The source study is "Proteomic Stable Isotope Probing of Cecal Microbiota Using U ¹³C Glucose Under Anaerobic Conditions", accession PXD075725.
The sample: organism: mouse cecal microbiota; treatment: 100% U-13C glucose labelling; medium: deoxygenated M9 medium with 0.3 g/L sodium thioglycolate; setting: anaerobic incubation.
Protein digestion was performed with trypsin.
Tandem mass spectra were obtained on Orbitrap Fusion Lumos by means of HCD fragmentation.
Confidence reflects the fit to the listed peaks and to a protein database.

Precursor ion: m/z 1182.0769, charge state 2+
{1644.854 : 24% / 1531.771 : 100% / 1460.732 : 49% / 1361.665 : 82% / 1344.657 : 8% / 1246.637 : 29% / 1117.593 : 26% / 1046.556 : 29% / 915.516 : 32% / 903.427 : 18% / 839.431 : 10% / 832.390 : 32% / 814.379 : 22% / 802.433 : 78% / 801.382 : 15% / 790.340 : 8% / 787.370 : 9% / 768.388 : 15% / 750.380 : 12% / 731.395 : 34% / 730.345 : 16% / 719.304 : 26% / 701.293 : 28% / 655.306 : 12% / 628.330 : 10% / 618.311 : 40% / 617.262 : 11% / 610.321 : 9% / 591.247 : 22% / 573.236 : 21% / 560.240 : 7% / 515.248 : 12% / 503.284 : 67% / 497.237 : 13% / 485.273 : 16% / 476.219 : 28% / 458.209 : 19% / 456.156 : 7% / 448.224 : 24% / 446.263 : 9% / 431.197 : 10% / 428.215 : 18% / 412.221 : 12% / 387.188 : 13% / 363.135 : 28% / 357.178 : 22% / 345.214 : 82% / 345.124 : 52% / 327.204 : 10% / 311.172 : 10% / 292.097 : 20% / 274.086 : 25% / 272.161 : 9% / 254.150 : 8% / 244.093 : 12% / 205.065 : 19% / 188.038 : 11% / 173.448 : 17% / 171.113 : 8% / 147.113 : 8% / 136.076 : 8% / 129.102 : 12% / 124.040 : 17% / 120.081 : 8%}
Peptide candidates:
1. GM[Oxidation]SALDQIAVDEAMIALDGTPTK: 99%
Mods: oxidation on M2
Theoretical neutral mass: 2362.1396 Da
Precursor error: -0.2 ppm
Measured neutral mass: 2362.139 Da
Explained peaks: 129.102 = y1-H2O | 147.113 = y1 | 171.113 = internal-AV | 205.065 = b2 | 244.093 = internal-DQ | 254.150 = internal-SAL-H2O | 272.161 = internal-SAL | 274.086 = b3-H2O | 292.097 = b3 | 327.204 = y3-H2O | 345.124 = b4-H2O | 345.214 = y3 | 357.178 = internal-LDQ | 363.135 = b4 | 387.188 = internal-SALD | 412.221 = b5-CH4SO | 428.215 = internal-ALDQ | 446.263 = y4 | 448.224 = a5 | 458.209 = b5-H2O | 476.219 = b5 | 485.273 = y5-H2O | 503.284 = y5 | 573.236 = b6-H2O | 591.247 = b6 | 618.311 = y6 | 655.306 = b7-CH4SO | 701.293 = b7-H2O | 719.304 = b7 | 731.395 = y7 | 768.388 = b8-CH4SO | 802.433 = y8 | 814.379 = b8-H2O | 832.390 = b8 | 839.431 = b9-CH4SO | 903.427 = b9 | 915.516 = y9 | 1046.556 = y10 | 1117.593 = y11 | 1246.637 = y12 | 1361.665 = y13 | 1460.732 = y14 | 1531.771 = y15 | 1644.854 = y16